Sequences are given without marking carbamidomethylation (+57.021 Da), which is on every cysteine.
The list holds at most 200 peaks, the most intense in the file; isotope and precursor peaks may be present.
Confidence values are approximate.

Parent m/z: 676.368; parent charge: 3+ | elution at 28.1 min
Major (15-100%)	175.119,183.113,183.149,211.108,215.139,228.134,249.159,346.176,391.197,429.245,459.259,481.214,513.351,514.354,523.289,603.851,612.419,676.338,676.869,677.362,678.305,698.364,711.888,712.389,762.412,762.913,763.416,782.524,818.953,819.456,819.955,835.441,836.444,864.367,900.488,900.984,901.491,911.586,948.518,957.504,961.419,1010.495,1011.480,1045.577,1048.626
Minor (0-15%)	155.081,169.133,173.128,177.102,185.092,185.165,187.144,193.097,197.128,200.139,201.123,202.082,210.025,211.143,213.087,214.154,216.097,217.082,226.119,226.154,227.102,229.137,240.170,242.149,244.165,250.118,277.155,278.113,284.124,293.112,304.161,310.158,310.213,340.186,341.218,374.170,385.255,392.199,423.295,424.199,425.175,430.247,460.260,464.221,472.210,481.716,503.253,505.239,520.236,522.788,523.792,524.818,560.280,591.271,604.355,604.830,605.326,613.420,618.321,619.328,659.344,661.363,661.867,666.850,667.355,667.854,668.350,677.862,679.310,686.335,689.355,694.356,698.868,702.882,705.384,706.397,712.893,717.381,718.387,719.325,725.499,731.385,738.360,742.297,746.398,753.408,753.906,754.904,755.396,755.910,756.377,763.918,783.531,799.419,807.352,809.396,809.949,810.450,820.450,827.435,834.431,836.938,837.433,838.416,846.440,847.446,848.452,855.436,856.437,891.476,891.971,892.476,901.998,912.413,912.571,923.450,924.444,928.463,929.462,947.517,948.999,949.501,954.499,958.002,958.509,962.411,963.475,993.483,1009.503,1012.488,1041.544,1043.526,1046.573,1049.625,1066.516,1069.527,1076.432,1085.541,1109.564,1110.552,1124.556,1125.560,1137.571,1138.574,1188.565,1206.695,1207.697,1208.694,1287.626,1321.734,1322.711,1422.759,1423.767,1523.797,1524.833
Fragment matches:
  513.351 y4+
  612.419 y5+
  725.499 y6+
  782.524 y7+
  1048.626 y9+
  524.818 y9++
  1206.695 y11+
  603.851 y11++
  661.363 y12++
  1422.759 y13+
  711.888 y13++
  762.412 y14++
  818.953 y15++
  900.488 y16++
  957.504 y17++
  228.134 b2+
  391.197 b3+
  702.882 y13-H2O++
  753.408 y14-H2O++
  809.949 y15-H2O++
  891.476 y16-H2O++
  891.971 y16-NH3++
  948.999 y17-NH3++
  211.108 b2-NH3+
  374.170 b3-NH3+
  689.355 b6-NH3+
  200.139 a2+
  169.133 internal-VP-CO
  183.149 internal-PL-CO
  187.144 internal-LT-CO
  197.128 internal-VP
  211.143 internal-PL
  215.139 internal-LT
  217.082 internal-TD
  249.159 internal-YL-CO
  250.118 internal-NY-CO
  277.155 internal-YL
  278.113 internal-NY
  310.213 internal-LVP
  423.295 internal-LVPL
  425.175 internal-GTHE
  229.137 b2+ M+1
  392.199 b3+ M+1
  514.354 y4+ M+1
  604.355 y11++ M+1
  613.420 y5+ M+1
  661.867 y12++ M+1
  712.389 y13++ M+1
  712.893 y13++ M+2
  753.906 y14-H2O++ M+1
  762.913 y14++ M+1
  763.416 y14++ M+2
  763.918 y14++ M+3
  783.531 y7+ M+1
  810.450 y15-H2O++ M+1
  819.456 y15++ M+1
  819.955 y15++ M+2
  820.450 y15++ M+3
  892.476 y16-NH3++ M+1
  900.984 y16++ M+1
  901.491 y16++ M+2
  901.998 y16++ M+3
  949.501 y17-NH3++ M+1
  958.002 y17++ M+1
  958.509 y17++ M+2
  1049.625 y9+ M+1
  1207.697 y11+ M+1
  1208.694 y11+ M+2
  1423.767 y13+ M+1
Proposed sequence: LNYLTTDGTHEGLVPLRK (99%)
Calculated mass: 2026.0847 Da | Explained intensity: 51% | Backbone bonds with an ion: 12 of 17 | Precursor neutral mass: 2026.082 Da

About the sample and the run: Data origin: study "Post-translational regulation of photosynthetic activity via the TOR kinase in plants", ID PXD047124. The sample analysed here came from Nicotiana benthamiana. Sample conditions: material: leaf; treatment: biotin labelling; extract: streptavidin enrichment of biotinylated proteins. Digestion enzyme: trypsin. The instrument in this experiment was Q Exactive; ions were fragmented by HCD.